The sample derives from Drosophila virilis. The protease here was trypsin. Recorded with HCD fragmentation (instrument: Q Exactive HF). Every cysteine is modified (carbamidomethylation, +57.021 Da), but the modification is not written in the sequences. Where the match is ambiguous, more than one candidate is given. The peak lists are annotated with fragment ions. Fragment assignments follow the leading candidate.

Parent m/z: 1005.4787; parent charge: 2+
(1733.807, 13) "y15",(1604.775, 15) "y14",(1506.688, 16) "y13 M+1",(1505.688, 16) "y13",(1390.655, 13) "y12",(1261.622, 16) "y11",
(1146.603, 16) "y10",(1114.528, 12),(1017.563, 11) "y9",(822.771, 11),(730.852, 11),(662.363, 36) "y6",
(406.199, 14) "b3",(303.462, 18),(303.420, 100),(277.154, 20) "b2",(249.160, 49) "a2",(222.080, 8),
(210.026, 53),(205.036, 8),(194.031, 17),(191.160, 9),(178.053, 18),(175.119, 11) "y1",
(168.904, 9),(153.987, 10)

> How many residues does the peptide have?
17 residues in total.

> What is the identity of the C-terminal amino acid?
Arginine (R)

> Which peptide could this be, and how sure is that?
YIEVDEDEQNIGSVLMR, 99%

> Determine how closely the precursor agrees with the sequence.
Expected m/z 1005.4779; deviation +0.8 ppm.

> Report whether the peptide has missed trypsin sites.
No missed cleavages.

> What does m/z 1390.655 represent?
The peak at m/z 1390.655 is y12: the last 12 residues (EDEQNIGSVLMR), charge 1+.